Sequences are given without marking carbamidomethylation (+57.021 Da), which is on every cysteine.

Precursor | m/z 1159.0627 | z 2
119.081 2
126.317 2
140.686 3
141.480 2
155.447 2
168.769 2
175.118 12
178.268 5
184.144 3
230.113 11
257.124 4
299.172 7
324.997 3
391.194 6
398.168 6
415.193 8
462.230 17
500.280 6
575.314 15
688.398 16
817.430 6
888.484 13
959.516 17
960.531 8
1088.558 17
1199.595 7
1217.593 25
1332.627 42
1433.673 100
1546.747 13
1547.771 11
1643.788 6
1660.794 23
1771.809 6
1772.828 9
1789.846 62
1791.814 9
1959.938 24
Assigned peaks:
175.118: y1
391.194: y3
462.230: y4
575.314: y5
688.398: y6
817.430: y7
888.484: y8
959.516: y9
1088.558: y10
1217.593: y11
1332.627: y12
1433.673: y13
1546.747: y14
1660.794: y15
1789.846: y16
1959.938: y18
230.113: b2
415.193: b4
1199.595: y11-H2O
1643.788: y15-NH3
1772.828: y16-NH3
398.168: b4-NH3
257.124: int(QQ)
299.172: int(QGI)
Peptide: TQQGIENLTDEEAAEIIATDR, 99%
PTMs: none; Chemical formula: C95H157N27O40; Calculated monoisotopic mass: 2316.1081 Da; Mass error: +1.2 ppm; Intensity explained: 88%; Bonds covered: 18 of 20; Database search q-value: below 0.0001

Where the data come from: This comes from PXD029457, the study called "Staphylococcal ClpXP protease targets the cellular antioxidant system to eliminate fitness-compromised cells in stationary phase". Derived from Staphylococcus aureus. The enzyme used for digestion was trypsin. Spectra were acquired on Orbitrap Fusion Lumos.